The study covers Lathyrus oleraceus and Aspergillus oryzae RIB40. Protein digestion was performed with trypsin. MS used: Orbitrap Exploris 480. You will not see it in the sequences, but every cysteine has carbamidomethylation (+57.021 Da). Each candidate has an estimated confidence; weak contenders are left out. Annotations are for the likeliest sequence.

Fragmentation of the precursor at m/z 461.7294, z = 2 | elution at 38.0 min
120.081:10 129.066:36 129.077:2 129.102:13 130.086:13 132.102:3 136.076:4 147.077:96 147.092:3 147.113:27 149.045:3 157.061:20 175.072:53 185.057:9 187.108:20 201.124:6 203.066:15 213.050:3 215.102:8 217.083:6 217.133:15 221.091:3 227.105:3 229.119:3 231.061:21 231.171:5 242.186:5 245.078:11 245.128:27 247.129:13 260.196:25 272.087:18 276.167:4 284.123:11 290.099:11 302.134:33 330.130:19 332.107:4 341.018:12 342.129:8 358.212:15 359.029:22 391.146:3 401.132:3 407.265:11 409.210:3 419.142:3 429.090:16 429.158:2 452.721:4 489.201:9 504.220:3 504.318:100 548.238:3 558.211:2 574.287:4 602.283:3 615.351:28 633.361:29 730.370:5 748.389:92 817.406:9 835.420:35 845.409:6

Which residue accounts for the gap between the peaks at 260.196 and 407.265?
The difference is 147.069, which corresponds to phenylalanine (F), residue mass 147.068.

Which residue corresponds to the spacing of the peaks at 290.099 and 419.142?
Gap: 129.043 | Match: glutamate (E) | Residue mass: 129.043

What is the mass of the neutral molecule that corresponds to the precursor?
That works out to 921.444 Da: (m/z − 1.00728) × 2.

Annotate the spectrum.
[(120.081, "F immonium"), (129.102, "y1-H2O"), (130.086, "y1-NH3"), (147.077, "a2"), (147.113, "y1"), (157.061, "b2-H2O"), (175.072, "b2"), (185.057, "int. SD-H2O"), (203.066, "int. SD"), (217.083, "int. DE-CO"), (217.133, "int. PF-CO"), (227.105, "int. EP"), (242.186, "y2-H2O"), (245.078, "int. DE"), (245.128, "int. PF"), (260.196, "y2"), (272.087, "b3-H2O"), (290.099, "b3"), (332.107, "int. SDE"), (342.129, "int. DEP"), (358.212, "int. PFL"), (391.146, "a4"), (401.132, "b4-H2O"), (407.265, "y3"), (409.210, "y7-H2O 2+"), (419.142, "b4"), (452.721, "parent-H2O 2+"), (489.201, "int. DEPF"), (504.318, "y4"), (615.351, "y5-H2O"), (633.361, "y5"), (730.370, "y6-H2O"), (748.389, "y6"), (817.406, "y7-H2O"), (835.420, "y7")]

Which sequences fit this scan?
  SSDEPFLK (0.99)

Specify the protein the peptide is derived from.
Beta-galactosidase A (lacA, Q2UCU3, Aspergillus oryzae), residues 161 to 168.

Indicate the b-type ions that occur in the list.
b2, b3 and b4.

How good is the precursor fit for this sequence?
Theoretical m/z 461.7295; mass error -0.1 ppm.